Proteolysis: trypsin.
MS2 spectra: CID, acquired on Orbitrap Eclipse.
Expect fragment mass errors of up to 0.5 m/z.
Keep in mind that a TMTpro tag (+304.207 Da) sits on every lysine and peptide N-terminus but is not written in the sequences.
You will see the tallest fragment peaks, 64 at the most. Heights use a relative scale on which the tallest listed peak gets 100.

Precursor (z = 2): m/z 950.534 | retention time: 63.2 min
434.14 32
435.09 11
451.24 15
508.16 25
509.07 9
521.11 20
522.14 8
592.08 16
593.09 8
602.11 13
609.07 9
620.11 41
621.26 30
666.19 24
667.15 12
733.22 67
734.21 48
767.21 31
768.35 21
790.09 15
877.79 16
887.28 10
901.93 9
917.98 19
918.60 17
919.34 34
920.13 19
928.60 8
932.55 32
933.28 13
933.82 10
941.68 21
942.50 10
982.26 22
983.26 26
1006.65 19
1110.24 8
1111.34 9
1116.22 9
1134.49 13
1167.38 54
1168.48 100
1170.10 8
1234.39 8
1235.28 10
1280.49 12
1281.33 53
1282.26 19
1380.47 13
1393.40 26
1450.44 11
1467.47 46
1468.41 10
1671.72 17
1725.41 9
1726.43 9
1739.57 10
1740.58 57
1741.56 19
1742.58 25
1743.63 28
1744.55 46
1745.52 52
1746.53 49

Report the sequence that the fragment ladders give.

With a charge of 2+, the precursor at m/z 950.534 amounts to 1899.053 Da as a neutral molecule.

In the y series, reading runs from the C-terminus and begins at water plus a proton (19.018):
y1 451.24: +432.22 = K(+304.21)
y2 508.16: +56.92 = G
y3 609.07: +100.91 = T
y4 666.19: +57.12 = G
y5 767.21: +101.02 = T
y7 982.26: +215.05 = a gap that fits N + T, or Q + S (order open)
y8 1110.24: +127.98 = Q
y9 1167.38: +57.14 = G
y10 1280.49: +113.11 = L/I
The whole peptide (MH+) lies 619.57 above the last y ion, matching a gap that fits E + W, after taking off the terminal +304.21 (order open)

For the b series, read from the N-terminus and start from a proton (1.007):
b1 434.14: +433.13 = E with the terminal +304.21
b2 521.11: +86.97 = S
b3 620.11: +99.00 = V
b4 733.22: +113.11 = L/I
b? 1234.39: +501.17 = a gap (residues unknown)

Partial sequence: ESVLGQ[gap 215.05]TGTGK. L = Leu or Ile.

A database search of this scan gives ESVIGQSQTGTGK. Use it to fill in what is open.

215.05: SQ, 215.091 by calculation
Total: 1899.056 Da calculated, 1899.053 Da from the precursor.

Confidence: 99%
Peak assignments: {"434.14": "b1", "435.09": "b1 M+1", "451.24": "y1", "508.16": "y2", "509.07": "y2 M+1", "521.11": "b2", "522.14": "b2 M+1", "592.08": "a3 or y3-NH3", "602.11": "b3-H2O", "609.07": "y3", "620.11": "b3", "666.19": "y4", "667.15": "y4 M+1", "733.22": "b4", "767.21": "y5", "982.26": "y7", "1110.24": "y8", "1167.38": "y9", "1234.39": "b9", "1280.49": "y10"}